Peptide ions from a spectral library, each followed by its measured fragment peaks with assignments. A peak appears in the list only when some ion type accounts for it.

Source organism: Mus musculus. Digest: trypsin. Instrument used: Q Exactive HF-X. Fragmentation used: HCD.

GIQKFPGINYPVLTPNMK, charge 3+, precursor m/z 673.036
899.50 [100] = y8
489.25 [92] = y4
703.38 [57] = y6
143.12 [44] = a2
955.54 [33] = b9
450.26 [31] = y8^2+
590.30 [29] = y5
574.34 [27] = b5
802.46 [27] = y7
572.29 [21] = y5-18
427.27 [18] = b4
728.41 [17] = b7
1119.61 [16] = b10 isotope
785.43 [15] = y7-17
1118.60 [13] = b10
382.21 [12] = int PGIN
299.17 [12] = b3
1062.56 [7] = y9
Estimated confidence: 99%

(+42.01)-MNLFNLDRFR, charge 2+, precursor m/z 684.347
288.10 [100] = b2
120.08 [79] = imm F
175.12 [56] = y1
401.18 [50] = b3
174.06 [47] = b1
478.29 [46] = y3
950.48 [36] = y7-17
803.41 [30] = y6-17
675.84 [28] = precursor-17^2+
373.19 [24] = a3
200.14 [22] = int NL-28
322.19 [19] = y2
228.13 [14] = int NL
576.29 [12] = y4-17
689.38 [12] = y5-17
597.82 [10] = y9^2+
540.80 [9] = y8^2+
461.26 [8] = y3-17
484.26 [8] = y7^2+
548.25 [8] = b4
1063.57 [7] = y8-17
1046.51 [7] = b8
1165.58 [6] = a9
375.20 [6] = int NLF
967.50 [6] = y7
1177.60 [5] = y9-17
1193.57 [5] = b9
1018.52 [3] = a8
Estimated confidence: 99%